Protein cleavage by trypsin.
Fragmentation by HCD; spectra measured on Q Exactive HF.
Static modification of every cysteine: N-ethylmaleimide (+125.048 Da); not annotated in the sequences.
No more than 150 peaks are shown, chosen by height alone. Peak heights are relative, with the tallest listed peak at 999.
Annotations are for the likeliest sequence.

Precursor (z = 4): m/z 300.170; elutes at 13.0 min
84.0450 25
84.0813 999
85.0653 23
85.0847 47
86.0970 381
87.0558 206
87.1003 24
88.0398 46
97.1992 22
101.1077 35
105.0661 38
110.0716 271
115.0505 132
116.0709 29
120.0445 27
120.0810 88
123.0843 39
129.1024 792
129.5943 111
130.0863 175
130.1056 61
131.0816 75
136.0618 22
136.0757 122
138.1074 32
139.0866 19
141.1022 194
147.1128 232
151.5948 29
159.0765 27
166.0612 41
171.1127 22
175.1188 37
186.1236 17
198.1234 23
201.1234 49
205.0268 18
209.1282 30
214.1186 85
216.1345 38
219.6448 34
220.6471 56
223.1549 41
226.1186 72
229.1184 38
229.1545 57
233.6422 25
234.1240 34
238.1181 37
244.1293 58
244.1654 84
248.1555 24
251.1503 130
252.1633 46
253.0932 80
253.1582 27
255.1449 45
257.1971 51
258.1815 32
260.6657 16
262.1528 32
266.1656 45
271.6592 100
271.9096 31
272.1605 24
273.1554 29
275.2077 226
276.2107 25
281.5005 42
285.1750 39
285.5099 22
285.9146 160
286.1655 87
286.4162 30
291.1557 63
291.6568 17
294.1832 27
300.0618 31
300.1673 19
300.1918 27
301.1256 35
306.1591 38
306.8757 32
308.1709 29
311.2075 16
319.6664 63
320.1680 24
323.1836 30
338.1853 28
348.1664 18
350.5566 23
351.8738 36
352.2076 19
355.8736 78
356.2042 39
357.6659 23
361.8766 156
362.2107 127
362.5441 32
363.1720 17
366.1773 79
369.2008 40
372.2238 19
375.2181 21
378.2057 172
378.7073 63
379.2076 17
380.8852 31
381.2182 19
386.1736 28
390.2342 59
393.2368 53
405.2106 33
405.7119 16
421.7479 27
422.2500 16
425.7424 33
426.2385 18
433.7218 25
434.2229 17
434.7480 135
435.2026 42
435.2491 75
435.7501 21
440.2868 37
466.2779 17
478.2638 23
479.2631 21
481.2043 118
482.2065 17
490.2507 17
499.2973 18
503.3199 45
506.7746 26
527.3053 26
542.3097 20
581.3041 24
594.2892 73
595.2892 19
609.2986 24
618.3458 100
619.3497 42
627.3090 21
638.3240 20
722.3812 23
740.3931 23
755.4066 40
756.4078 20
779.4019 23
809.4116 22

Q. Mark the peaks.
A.
147.1128 y1 +K
275.2077 y2 +K
138.1074 y2^2
390.2342 y3 +D
503.3199 y4 +L
252.1633 y4^2
618.3458 y5 +D
755.4066 y6 +H
378.2057 y6^2
434.7480 y7^2 +L
129.1024 y1-18
130.0863 y1-17
257.1971 y2-18
258.1815 y2-17
129.5943 y2-17^2
372.2238 y3-18
369.2008 y6-18^2
425.7424 y7-18^2
426.2385 b3-17
366.1773 internal LHD
479.2631 internal LHDL
481.2043 internal HDLD
84.0813 imm. K-17
86.0970 imm. L/I
88.0398 imm. D
101.1077 imm. K
110.0716 imm. H
85.0847 imm. K-17+i
87.1003 imm. L/I+i
130.1056 y1-18+i
276.2107 y2+i
378.7073 y6^2+i
379.2076 y6^2+2i
435.2491 y7^2+i
435.7501 y7^2+2i
482.2065 internal HDLD+i
619.3497 y5+i
756.4078 y6+i

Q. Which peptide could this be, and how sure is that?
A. SK[+114.0429]LHDLDKK
Posterior probability: 99%

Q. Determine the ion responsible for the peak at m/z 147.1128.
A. m/z 147.1128 is y1: the last residue (K), charge 1+.